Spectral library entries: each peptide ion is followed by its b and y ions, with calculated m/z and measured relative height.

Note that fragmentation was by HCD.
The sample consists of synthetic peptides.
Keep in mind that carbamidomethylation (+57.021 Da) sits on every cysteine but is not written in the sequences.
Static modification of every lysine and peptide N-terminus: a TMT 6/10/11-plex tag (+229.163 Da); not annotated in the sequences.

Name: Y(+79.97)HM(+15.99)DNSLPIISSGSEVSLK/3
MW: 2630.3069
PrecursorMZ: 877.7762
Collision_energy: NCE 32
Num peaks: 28
376.276 72 y(1)
379.151 4 b(3)++
436.664 9 b(4)++
473.200 5 b(1)
489.360 37 y(2)
493.686 35 b(5)++
537.202 77 b(6)++
576.392 100 y(3)
593.744 49 b(7)++
610.259 14 b(2)
618.356 6 y(10)++
642.270 38 b(8)++
675.460 52 y(4)
698.812 52 b(9)++
723.424 23 y(12)++
755.354 20 b(10)++
798.870 7 b(11)++
804.503 26 y(5)
891.535 29 y(6)
948.556 49 y(7)
986.364 6 b(5)
1035.588 43 y(8)
1073.396 5 b(6)
1122.620 79 y(9)
1186.480 42 b(7)
1235.704 41 y(10)
1396.617 8 b(9)
1445.841 38 y(12)

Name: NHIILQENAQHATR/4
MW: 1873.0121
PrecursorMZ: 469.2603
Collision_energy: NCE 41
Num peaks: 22
175.119 19 y(1)
241.140 15 b(2)++
242.635 5 y(4)++
276.167 8 y(2)
297.682 14 b(3)++
344.213 47 b(1)
347.204 19 y(3)
354.224 10 b(4)++
410.766 5 b(5)++
474.795 2 b(6)++
481.272 100 b(2)
484.263 25 y(4)
539.316 2 b(7)++
594.356 17 b(3)
612.321 9 y(5)
683.358 8 y(6)
707.440 7 b(4)
797.401 12 y(7)
820.524 3 b(5)
926.444 14 y(8)
1054.502 5 y(9)
1167.587 2 y(10)

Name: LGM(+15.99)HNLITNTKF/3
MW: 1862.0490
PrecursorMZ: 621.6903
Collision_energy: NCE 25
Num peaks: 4
399.710 60 b(5)++
456.252 100 b(6)++
512.794 40 b(7)++
839.482 60 y(5)

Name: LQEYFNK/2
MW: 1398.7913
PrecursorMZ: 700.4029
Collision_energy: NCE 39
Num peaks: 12
343.254 100 b(1)
376.276 52 y(1)
471.313 83 b(2)
490.319 46 y(2)
600.355 97 b(3)
637.387 39 y(3)
763.419 44 b(4)
800.450 30 y(4)
910.487 17 b(5)
929.493 15 y(5)
1024.530 12 b(6)
1057.552 13 y(6)

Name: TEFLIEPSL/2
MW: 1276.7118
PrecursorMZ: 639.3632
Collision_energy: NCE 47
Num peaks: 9
132.102 7 y(1)
219.134 25 y(2)
316.187 17 y(3)
331.218 15 b(1)
460.260 88 b(2)
607.329 100 b(3)
720.413 50 b(4)
833.497 7 b(5)
962.540 2 b(6)

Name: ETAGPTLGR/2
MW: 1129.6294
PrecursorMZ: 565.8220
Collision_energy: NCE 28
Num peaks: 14
175.119 74 y(1)
232.140 14 y(2)
345.224 10 y(3)
359.213 100 b(1)
460.260 27 b(2)
531.298 26 b(3)
543.325 21 y(5)
588.319 27 b(4)
600.346 23 y(6)
671.383 15 y(7)
772.431 37 y(8)
786.419 25 b(6)
899.504 21 b(7)
956.525 21 b(8)

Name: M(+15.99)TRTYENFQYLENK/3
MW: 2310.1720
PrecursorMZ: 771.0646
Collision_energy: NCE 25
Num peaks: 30
317.681 2 b(3)++
366.726 5 y(4)++
368.205 4 b(4)++
376.276 25 y(1)
377.206 3 b(1)
448.258 8 y(5)++
449.736 2 b(5)++
490.319 65 y(2)
512.287 5 y(6)++
514.258 29 b(6)++
571.279 9 b(7)++
585.821 3 y(7)++
619.361 96 y(3)
644.813 22 b(8)++
708.843 98 b(9)++
732.445 74 y(4)
735.402 22 b(4)
790.374 100 b(10)++
846.916 76 b(11)++
895.509 65 y(5)
911.438 60 b(12)++
917.470 25 y(12)++
967.994 10 y(13)++
1023.567 15 y(6)
1141.551 3 b(7)
1170.636 5 y(7)
1284.679 11 y(8)
1288.619 5 b(8)
1416.678 7 b(9)
1579.741 4 b(10)

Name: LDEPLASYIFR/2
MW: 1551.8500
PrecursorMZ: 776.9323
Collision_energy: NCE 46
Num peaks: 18
175.119 70 y(1)
322.187 19 y(2)
343.254 31 b(1)
435.271 7 y(3)
458.281 100 b(2)
587.324 93 b(3)
598.335 8 y(4)
684.377 19 b(4)
685.367 10 y(5)
756.404 7 y(6)
797.461 33 b(5)
868.498 25 b(6)
869.488 9 y(7)
955.530 17 b(7)
966.541 36 y(8)
1095.583 18 y(9)
1118.593 1 b(8)
1210.610 4 y(10)

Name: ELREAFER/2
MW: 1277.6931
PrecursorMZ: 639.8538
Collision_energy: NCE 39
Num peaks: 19
175.119 100 y(1)
304.162 4 y(2)
359.213 22 b(1)
379.224 3 b(4)++
404.209 3 y(6)++
414.742 3 b(5)++
451.230 2 y(3)
460.751 45 y(7)++
472.297 7 b(2)
488.277 5 b(6)++
522.267 22 y(4)
552.798 21 b(7)++
628.398 6 b(3)
651.310 13 y(5)
757.441 4 b(4)
828.478 3 b(5)
920.495 5 y(7)
975.546 3 b(6)
1104.589 26 b(7)